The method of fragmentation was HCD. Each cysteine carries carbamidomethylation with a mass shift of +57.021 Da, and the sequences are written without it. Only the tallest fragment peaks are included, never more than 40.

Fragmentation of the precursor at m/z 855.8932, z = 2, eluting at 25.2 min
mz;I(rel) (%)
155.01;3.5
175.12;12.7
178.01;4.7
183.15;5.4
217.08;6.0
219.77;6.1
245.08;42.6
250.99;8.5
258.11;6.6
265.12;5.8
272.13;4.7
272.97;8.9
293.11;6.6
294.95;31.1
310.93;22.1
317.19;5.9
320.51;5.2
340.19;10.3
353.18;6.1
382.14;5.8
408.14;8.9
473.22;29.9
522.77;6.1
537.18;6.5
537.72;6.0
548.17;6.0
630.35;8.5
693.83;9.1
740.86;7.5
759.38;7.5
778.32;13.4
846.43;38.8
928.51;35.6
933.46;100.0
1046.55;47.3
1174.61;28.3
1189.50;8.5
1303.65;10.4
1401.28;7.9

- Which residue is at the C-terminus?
  R = arginine.

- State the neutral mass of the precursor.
  1709.772 Da, obtained as 2 × (m/z − 1.00728).

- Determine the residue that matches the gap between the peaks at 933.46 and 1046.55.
  For a gap of 113.09, the match is leucine or isoleucine (L/I), with residue mass 113.08.

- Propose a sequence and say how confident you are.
  DEYEQLSSEALEAAR
Confidence: 0.99

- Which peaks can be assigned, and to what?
  y1 (175.12); y3 (317.19); y6 (630.35); y7 (759.38); y8 (846.43); y9 (933.46); y10 (1046.55); y11 (1174.61); y12 (1303.65); b2 (245.08); b3 (408.14); b4 (537.18); b6 (778.32); a2 (217.08); internal EQ (258.11); internal EY-CO (265.12); internal EY (293.11)

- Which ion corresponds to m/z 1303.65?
  At m/z 1303.65 the ion is y12, which denotes the last 12 residues (EQLSSEALEAAR), charge 1+.

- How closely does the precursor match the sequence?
  m/z calculated: 855.8945. Resulting error: -1.5 ppm.

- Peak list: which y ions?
  y1, y3, y6, y7, y8, y9, y10, y11 and y12.

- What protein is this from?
  Ribosomal protein uL16-like (RPL10L, Q96L21), residues 55 to 69 (not unique: other genes encoding it, 1).